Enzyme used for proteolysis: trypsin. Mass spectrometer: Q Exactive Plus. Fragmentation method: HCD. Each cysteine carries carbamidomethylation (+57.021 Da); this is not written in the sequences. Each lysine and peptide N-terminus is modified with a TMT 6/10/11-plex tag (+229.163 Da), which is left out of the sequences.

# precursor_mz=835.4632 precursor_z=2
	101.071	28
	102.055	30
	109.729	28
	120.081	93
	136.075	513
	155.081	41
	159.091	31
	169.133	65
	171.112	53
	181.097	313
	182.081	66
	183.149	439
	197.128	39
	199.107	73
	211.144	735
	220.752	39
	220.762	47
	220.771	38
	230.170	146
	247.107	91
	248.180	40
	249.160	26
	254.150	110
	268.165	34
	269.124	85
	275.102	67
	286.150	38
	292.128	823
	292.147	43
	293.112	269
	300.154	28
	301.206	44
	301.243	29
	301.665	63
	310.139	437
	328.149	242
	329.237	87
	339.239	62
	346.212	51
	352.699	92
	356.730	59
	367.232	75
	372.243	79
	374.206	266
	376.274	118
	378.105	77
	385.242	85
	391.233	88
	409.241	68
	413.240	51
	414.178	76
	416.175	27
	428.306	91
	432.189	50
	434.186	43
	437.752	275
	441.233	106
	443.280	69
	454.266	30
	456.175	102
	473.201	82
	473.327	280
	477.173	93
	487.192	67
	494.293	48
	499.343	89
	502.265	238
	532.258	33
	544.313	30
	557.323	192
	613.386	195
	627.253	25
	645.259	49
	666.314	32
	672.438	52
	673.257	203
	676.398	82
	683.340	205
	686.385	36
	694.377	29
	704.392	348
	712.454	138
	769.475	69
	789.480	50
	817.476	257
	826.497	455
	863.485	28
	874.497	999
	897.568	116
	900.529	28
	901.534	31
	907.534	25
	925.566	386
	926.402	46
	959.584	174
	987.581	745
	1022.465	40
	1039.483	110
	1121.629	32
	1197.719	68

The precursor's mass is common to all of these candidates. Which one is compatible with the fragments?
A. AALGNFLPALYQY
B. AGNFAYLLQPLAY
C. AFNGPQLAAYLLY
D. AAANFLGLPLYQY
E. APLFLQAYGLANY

D, namely AAANFLGLPLYQY. Compare the matched b and y ions: 6 for A, 4 for B, 2 for C, 13 for D and 2 for E.

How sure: very strong
Peaks accounted for:
Q immonium	101.071
F immonium	120.081
Y immonium	136.075
y1	182.081
tag ion	230.170
internal GLP	268.165
y2-H2O	292.128
y2-NH3	293.112
b1	301.206
y2	310.139
b2	372.243
internal PLY	374.206
b3	443.280
y3-NH3	456.175
y3	473.201
internal PLYQ	502.265
b4	557.323
y5-NH3	666.314
a5	676.398
y5	683.340
b5-H2O	686.385
b5	704.392
a6	789.480
b6	817.476
b7	874.497
a8	959.584
b8	987.581
b10	1197.719